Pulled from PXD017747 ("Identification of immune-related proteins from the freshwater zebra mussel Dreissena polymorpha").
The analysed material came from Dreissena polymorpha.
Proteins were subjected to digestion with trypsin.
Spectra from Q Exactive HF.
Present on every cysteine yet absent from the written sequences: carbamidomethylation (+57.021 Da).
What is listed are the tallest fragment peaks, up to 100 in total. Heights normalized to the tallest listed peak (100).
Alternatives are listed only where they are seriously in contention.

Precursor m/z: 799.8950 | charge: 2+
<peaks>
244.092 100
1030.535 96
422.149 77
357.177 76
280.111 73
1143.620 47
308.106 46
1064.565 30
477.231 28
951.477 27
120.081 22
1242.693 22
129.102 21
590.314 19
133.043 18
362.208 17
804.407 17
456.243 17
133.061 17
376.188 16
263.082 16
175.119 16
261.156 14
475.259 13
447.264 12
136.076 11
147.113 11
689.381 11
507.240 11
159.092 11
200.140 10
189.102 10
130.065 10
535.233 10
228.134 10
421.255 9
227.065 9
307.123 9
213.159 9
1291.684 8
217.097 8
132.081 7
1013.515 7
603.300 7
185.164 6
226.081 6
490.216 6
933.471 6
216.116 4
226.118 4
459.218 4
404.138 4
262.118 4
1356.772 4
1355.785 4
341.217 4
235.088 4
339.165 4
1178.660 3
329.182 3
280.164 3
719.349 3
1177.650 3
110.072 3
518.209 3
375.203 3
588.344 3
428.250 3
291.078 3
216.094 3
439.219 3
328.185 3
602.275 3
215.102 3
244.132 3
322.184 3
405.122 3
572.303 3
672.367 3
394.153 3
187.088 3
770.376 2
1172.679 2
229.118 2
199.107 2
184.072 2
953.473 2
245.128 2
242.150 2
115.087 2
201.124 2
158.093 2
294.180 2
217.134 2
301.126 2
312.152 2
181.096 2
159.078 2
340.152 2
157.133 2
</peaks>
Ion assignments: 422.15 b3 | 280.11 a2 | 308.11 b2 | 1064.57 y9 | 477.23 y4 | 951.48 y8 | 120.08 imm(F) | 129.10 y1-H2O | 590.31 y5 | 133.04 a1 | 804.41 y7 | 376.19 internal LFD | 261.16 y2 | 147.11 y1 | 689.38 y6 | 507.24 a4 | 535.23 b4 | 1291.68 y11 | 933.47 y8-H2O | 459.22 y4-H2O | 404.14 b3-H2O | 341.22 internal NIL | 1178.66 y10 iso1 | 1177.65 y10 | 518.21 b4-NH3 | 375.20 internal FNI | 328.19 internal DVI | 244.13 y2-NH3 | 405.12 b3-NH3 | 572.30 y5-H2O | 394.15 a3
Putative peptide: CFNILFDVIDTNK - high
Modified residues: only the fixed ones
Elemental formula: C72H111N17O22S
Share of listed intensity explained: 42%
Backbone bonds with an ion: 10 of 12
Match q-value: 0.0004
From protein: EF-hand domain-containing protein (DPMN_065613, A0A9D3YSH6)
Position in protein: 98-110
Organism: Dreissena polymorpha
Precursor neutral mass: 1597.775 Da
Order not fixed by the main ion series: C1-F2, D10-T11